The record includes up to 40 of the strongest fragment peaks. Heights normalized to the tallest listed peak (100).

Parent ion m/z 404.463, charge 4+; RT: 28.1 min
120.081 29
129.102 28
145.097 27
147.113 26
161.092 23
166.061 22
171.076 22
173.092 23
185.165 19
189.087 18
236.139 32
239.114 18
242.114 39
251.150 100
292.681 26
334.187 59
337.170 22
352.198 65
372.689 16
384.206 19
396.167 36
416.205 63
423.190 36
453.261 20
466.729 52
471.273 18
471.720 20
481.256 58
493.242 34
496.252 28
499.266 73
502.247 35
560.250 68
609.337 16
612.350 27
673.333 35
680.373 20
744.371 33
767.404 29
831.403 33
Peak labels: y1 +K at 147.113, y3 +M(ox)E at 423.190, y4 +H at 560.250, y5 +L at 673.333, y5 2+ at 337.170, y6 +A at 744.371, y6 2+ at 372.689, y7 +S at 831.403, y7 2+ at 416.205, y8 2+ +T at 466.729, y9 2+ +A at 502.247, b2 +IH at 251.150, b3 +T at 352.198, b4 +F at 499.266, b5 +I at 612.350, y1-H2O at 129.102, y4-CH4SO at 496.252, y5-CH4SO at 609.337, y6-CH4SO at 680.373, y7-CH4SO at 767.404, y7-CH4SO 2+ at 384.206, y9-H2O 2+ at 493.242, b3-H2O at 334.187, b4-H2O at 481.256, a4 at 471.273, int(AT-CO) at 145.097, int(TS-CO) at 161.092, int(TS-H2O) at 171.076, int(AT) at 173.092, int(TS) at 189.087, int(HT) at 239.114, F immonium at 120.081
Likeliest peptide: IHTFIATSALHM(ox)EK 0.99
Elemental formula: C72H115N19O21S
Explained intensity: 84%
Backbone bonds with an ion: 11 of 13
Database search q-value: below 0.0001
Measured neutral mass: 1613.823 Da
Residues the ladder does not order: I1-H2, M12-E13

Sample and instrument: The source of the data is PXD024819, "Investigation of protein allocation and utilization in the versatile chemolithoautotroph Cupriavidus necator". The sample was taken from Cupriavidus necator H16. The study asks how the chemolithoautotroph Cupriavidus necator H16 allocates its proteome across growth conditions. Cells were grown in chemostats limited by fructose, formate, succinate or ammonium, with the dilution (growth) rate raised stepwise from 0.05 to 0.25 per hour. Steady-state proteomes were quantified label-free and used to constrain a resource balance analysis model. Sample details: strain: H16 (DSM 428); genome: GCA_000009285.2; material: whole cells; setting: chemostat steady state; medium: minimal medium, ammonium limitation (fructose carbon source); dilution rate: 0.20 per hour. Peptides were generated by digestion with trypsin. Acquisition details: instrument Q Exactive HF, fragmentation HCD.